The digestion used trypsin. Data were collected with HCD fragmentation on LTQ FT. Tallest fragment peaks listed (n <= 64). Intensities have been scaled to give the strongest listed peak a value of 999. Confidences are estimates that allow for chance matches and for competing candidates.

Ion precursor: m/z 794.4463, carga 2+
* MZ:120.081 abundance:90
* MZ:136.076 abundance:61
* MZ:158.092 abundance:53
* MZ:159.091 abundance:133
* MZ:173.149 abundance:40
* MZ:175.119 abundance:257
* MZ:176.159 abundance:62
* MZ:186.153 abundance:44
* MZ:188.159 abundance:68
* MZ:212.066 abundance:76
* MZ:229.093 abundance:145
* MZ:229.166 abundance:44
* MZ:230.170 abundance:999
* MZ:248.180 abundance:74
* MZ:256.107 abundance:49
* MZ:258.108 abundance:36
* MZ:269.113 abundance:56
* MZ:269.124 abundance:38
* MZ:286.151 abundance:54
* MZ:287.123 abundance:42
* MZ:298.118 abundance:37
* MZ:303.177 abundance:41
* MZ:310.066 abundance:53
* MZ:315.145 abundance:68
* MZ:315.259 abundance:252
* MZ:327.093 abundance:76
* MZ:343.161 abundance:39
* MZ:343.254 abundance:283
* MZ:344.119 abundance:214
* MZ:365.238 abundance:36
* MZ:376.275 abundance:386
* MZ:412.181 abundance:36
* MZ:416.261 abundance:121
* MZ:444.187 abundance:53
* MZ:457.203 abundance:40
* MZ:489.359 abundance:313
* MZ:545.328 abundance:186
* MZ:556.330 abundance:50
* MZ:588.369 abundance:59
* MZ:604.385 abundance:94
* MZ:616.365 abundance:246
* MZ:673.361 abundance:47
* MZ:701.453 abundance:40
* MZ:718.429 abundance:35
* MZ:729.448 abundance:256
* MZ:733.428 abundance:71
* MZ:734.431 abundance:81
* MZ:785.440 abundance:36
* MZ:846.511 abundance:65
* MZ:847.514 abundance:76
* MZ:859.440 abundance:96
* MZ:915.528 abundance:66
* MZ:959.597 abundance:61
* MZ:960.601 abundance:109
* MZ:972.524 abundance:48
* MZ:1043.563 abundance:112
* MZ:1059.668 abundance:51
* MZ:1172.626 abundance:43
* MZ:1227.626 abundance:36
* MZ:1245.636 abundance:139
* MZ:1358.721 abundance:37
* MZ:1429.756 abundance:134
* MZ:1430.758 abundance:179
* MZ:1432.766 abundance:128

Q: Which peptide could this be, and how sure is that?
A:
- (+229.16)-LW(+15.99)AIWQELQR, 0.90

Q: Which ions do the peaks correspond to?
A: 230.170 is intact tag, 343.254 is b1, 175.119 is y1, 729.448 is b4, 315.259 is a1, 616.365 is b3, 545.328 is b2, 1245.636 is y9, 159.091 is immonium W, 416.261 is y3, 1043.563 is y8, 859.440 is y6, 915.528 is b5, 588.369 is a3, 286.151 is y2-NH3, 444.187 is WQE internal, 158.092 is y1-NH3, 972.524 is y7, 673.361 is y5, 1172.626 is b7, 303.177 is y2, 701.453 is a4, 1227.626 is y9-H2O, 785.440 is precursor-H2O++